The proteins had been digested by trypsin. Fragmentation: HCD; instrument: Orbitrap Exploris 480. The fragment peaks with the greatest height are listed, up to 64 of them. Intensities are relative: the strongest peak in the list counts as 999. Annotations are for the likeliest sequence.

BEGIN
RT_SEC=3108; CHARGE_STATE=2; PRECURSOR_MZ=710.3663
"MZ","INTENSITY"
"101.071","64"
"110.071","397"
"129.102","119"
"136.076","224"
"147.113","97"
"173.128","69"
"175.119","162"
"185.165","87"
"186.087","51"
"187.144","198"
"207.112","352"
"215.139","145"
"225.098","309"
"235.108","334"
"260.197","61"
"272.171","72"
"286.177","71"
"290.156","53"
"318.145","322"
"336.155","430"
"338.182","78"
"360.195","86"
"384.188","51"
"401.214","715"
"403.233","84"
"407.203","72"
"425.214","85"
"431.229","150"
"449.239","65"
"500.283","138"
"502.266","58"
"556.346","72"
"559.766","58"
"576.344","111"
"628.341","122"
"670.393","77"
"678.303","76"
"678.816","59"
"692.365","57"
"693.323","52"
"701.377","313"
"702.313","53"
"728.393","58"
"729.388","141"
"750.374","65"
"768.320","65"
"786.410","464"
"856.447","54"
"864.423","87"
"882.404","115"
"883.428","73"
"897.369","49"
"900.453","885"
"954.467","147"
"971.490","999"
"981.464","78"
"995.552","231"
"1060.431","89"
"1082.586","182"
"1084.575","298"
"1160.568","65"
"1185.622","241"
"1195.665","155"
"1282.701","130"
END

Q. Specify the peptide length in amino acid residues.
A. Residues: 13.

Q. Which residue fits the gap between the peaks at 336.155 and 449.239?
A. Gap 113.084: leucine or isoleucine (L/I), residue mass 113.084.

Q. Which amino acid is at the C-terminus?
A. Arginine, R.

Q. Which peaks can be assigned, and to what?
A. y1+ +R (175.119), y3+ +PE (401.214), y4+ +V (500.283), y5+ +Q (628.341), y6+ +T (729.388), y7+ +G (786.410), y8+ +N (900.453), y9+ +A (971.490), y10+ +L (1084.575), y11+ +T (1185.622), b2+ +AY (235.108), b3+ +T (336.155), b4+ +L (449.239), y3-NH3+ (384.188), y8-NH3+ (883.428), y9-NH3+ (954.467), b3-H2O+ (318.145), b4-H2O+ (431.229), b5-H2O+ (502.266), a2+ (207.112), int AN (186.087), int TL-CO (187.144), int TL (215.139), int TLA (286.177), Imm-Q (101.071), Imm-Y (136.076)

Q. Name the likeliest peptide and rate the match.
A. AYTLANGTQVPER
Est. probability: 99%
Other candidates: none found

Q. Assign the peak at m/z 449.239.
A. mz=449.239; ion=b4+; description=the first 4 residues (AYTL), charge 1+

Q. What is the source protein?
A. Single-stranded DNA-binding protein (ssb, A0A415A0G3, Bacteroides intestinalis), residues 38 to 50.